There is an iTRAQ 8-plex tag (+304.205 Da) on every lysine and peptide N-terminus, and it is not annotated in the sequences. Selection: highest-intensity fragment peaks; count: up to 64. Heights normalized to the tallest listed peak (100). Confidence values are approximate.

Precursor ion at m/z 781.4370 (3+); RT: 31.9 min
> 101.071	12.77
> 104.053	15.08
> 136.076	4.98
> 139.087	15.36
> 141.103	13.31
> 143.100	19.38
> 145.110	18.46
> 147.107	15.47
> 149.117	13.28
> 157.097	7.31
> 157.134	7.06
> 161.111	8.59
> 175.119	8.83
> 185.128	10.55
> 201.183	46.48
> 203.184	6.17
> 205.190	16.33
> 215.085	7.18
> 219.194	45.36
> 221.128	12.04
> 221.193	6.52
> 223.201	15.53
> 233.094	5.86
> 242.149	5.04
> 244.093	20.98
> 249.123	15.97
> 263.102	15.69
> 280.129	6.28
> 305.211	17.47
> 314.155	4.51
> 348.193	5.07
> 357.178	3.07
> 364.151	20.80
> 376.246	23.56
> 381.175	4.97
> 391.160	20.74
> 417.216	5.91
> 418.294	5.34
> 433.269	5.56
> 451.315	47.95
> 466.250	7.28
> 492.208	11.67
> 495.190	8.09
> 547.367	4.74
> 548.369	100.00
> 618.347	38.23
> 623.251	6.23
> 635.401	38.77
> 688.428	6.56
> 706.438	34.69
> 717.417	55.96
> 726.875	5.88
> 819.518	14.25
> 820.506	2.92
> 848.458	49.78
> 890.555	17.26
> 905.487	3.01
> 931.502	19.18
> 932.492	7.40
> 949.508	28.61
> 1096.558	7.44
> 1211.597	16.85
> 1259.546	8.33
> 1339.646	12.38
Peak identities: y1 451.315 | y2 548.369 | y3 635.401 | y4 706.438 | y5 819.518 | y6 890.555 | b1 376.246 | b2 433.269 | b4 618.347 | b5 717.417 | b6 848.458 | b7 949.508 | b8 1096.558 | b9 1211.597 | b10 1339.646 | y4-H2O 688.428 | b7-H2O 931.502 | int. LA-CO 157.134 | int. LA 185.128 | int. MT-H2O 215.085 | int. TF-CO 221.128 | int. MT 233.094 | int. QL 242.149 | int. DQ 244.093 | int. TF 249.123 | int. FD 263.102 | int. DQL 357.178 | int. TFD 364.151 | int. FDQ 391.160 | int. TFDQ 492.208 | int. MTFD 495.190 | Q immonium 101.071 | M immonium 104.053 | tag ion 305.211
Putative peptide: AGGQVMTFDQLALASPK
Probability correct: 0.99
Error: -1.4 ppm
Matched intensity: 68%
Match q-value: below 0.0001
Measured neutral mass: 2341.289 Da

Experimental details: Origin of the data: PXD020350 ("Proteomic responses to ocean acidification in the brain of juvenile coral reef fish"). Organism: Acanthochromis polyacanthus. The study examines how elevated CO2 (short-term, long-term developmental and inter-generational exposure) affects the brain proteome of 5-week-old juvenile spiny damselfish whose parents were either behaviourally sensitive or tolerant to elevated CO2. Pools of three brains per treatment and parental phenotype were labelled with iTRAQ 8-plex, giving two experiments (two family lines) each mixing four CO2 treatments for two parental phenotypes. Experimental condition: material: whole brain; time: juvenile, 5 weeks old; extract: protein, tryptic peptides, SCX fractionated; mixed channels: control and elevated CO2 (short-term, long-term, inter-generational) for sensitive and tolerant parental phenotypes. The digestion used trypsin. Mass spectrometer: Q Exactive HF.